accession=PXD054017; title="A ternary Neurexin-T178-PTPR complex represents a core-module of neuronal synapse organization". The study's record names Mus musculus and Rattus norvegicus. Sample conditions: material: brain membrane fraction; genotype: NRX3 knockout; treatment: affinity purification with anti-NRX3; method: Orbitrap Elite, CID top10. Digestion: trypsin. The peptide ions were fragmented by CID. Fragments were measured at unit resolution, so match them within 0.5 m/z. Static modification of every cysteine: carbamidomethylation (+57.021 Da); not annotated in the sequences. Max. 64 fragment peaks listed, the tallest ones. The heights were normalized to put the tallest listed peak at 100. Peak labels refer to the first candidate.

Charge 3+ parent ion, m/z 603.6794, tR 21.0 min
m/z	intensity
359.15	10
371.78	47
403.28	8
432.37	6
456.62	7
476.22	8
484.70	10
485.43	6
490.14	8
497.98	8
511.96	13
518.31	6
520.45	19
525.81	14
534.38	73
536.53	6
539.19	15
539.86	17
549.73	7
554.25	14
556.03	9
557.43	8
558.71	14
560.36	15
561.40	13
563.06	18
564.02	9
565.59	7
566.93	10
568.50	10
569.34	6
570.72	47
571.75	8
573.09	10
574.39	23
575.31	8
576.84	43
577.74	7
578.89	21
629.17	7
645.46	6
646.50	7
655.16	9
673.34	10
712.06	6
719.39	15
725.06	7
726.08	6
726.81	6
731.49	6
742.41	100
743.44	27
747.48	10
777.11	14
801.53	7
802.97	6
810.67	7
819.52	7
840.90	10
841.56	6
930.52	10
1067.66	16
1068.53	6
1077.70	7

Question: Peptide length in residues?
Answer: 16 residues.

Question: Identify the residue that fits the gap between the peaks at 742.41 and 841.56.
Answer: Subtraction gives 99.15, which matches the residue mass of valine (V) (99.07).

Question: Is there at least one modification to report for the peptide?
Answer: The answer is no.

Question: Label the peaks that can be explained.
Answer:
- y3, 359.15
- y7++, 371.78
- b8++ or b13+++, 484.70
- b9++, 534.38
- y5, 574.39
- y5 isotope, 575.31
- y6, 645.46
- y13++, 719.39
- y7, 742.41
- y7 isotope, 743.44
- y14++, 777.11
- y15++, 840.90
- y8, 841.56
- b9, 1067.66
- b9 isotope, 1068.53

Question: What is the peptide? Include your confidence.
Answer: KKDKPEEIVPASKPSR
Est. probability: 99%
Also possible: none

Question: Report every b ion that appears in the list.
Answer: b9.

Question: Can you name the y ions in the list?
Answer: y3, y5, y6, y7, y8, y13, y14 and y15.

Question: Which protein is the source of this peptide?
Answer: SH3 and multiple ankyrin repeat domains protein 2 (Shank2, Q80Z38, Mus musculus), residues 393 to 408 (other genes whose proteins hold it: 1).

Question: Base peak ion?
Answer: For m/z 742.41, the assignment is y7: the last 7 residues (PASKPSR), charge 1+.